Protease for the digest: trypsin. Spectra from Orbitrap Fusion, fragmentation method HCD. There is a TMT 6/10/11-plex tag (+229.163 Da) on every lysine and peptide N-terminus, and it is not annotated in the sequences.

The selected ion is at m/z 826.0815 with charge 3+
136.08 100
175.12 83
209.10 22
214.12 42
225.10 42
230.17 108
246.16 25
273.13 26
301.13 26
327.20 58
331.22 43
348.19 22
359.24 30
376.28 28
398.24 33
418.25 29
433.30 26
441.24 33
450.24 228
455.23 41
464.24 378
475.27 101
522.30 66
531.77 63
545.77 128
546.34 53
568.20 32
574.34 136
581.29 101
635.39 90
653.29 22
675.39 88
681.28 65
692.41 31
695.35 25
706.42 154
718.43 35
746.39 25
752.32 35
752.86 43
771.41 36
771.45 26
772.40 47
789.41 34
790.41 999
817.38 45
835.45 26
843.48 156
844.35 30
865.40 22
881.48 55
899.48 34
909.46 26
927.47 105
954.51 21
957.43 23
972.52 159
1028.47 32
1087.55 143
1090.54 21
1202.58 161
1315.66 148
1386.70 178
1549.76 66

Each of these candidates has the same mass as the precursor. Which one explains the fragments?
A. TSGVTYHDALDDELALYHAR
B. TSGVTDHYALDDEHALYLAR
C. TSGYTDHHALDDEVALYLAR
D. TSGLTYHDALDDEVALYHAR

Choose B, TSGVTDHYALDDEHALYLAR. How many b and y ions does each candidate match? 19 for A, 27 for B, 9 for C and 5 for D.

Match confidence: firm, 99%
Fragment annotation: 790.41 (b6) | 464.24 (b7(2+)) | 1386.70 (y12) | 1202.58 (y10) | 972.52 (y8) | 843.48 (y7) | 706.42 (y6) | 1315.66 (y11) | 1087.55 (y9) | 574.34 (b4) | 545.77 (b8(2+)) | 230.17 (intact tag) | 927.47 (b7) | 475.27 (b3) | 581.29 (b9(2+)) | 136.08 (Imm-Y) | 635.39 (y5) | 675.39 (b5) | 175.12 (y1) | 522.30 (y4) | 1549.76 (y13) | 546.34 (a4) | 772.40 (b6-18) | 817.38 (b13(2+)) | 331.22 (b1) | 752.86 (b12(2+)) | 455.23 (b7-18(2+)) | 899.48 (a7) | 359.24 (y3) | 418.25 (b2) | 273.13 (internal HY-28) | 909.46 (b7-18) | 301.13 (internal HY) | 695.35 (b11(2+)) | 246.16 (y2) | 209.10 (internal HA) | 348.19 (internal YAL) | 1090.54 (b8) | 954.51 (y8-18)